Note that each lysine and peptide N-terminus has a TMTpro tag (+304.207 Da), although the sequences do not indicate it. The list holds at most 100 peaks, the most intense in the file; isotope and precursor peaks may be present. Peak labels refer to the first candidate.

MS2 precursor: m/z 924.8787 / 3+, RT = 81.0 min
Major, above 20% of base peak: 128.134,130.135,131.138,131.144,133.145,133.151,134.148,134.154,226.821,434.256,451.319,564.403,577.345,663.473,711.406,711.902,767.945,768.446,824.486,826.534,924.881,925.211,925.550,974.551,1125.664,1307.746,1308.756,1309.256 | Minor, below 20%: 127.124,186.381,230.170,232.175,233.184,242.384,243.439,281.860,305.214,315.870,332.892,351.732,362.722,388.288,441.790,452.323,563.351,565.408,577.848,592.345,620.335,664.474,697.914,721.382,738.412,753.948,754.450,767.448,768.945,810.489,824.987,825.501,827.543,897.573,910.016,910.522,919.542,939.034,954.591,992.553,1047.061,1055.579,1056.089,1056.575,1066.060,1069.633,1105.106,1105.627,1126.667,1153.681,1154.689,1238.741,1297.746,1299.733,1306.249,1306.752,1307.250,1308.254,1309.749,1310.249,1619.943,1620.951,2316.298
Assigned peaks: [(127.12, "tag reporter"), (128.13, "tag reporter"), (130.14, "tag reporter"), (131.14, "tag reporter"), (131.14, "tag reporter"), (133.15, "tag reporter"), (133.15, "tag reporter"), (134.15, "tag reporter"), (134.15, "tag reporter"), (305.21, "tag ion"), (434.26, "b1"), (451.32, "y1"), (452.32, "y1 iso1"), (564.40, "y2"), (565.41, "y2 iso1"), (577.35, "b4(2+)"), (577.85, "b4(2+) iso1"), (592.35, "a2"), (620.34, "b2"), (663.47, "y3"), (664.47, "y3 iso1"), (711.41, "b7(2+)"), (711.90, "b7(2+) iso1"), (721.38, "b3"), (767.95, "b8(2+)"), (768.45, "b8(2+) iso1"), (768.95, "b8(2+) iso2"), (824.49, "b9(2+)"), (824.99, "b9(2+) iso1"), (826.53, "y4"), (827.54, "y4 iso1"), (897.57, "y5"), (910.02, "b11(2+)"), (910.52, "b11(2+) iso1"), (924.88, "prec(3+)"), (925.21, "prec(3+) iso1"), (925.55, "prec(3+) iso2"), (954.59, "y6"), (1047.06, "b14-NH3(2+)"), (1055.58, "b14(2+)"), (1056.09, "b14(2+) iso1"), (1105.11, "b15(2+)"), (1125.66, "y8"), (1126.67, "y8 iso1"), (1153.68, "b4"), (1154.69, "b4 iso1"), (1238.74, "y9"), (1307.75, "b6"), (1308.76, "b6 iso1"), (1309.75, "b6 iso2"), (1619.94, "y13"), (1620.95, "y13 iso1")]
Candidates:
1. EWTKPGNLIGNGAYVLK (firm, 99%)
Precursor error: -0.5 ppm; Matched intensity: 74%; Backbone bonds with an ion: 14 of 16; Observed mass: 2771.614 Da; Residues the ladder does not order: P5-G6, G10-N11

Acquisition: Enzyme: trypsin. Note that the instrument was Orbitrap Fusion Lumos.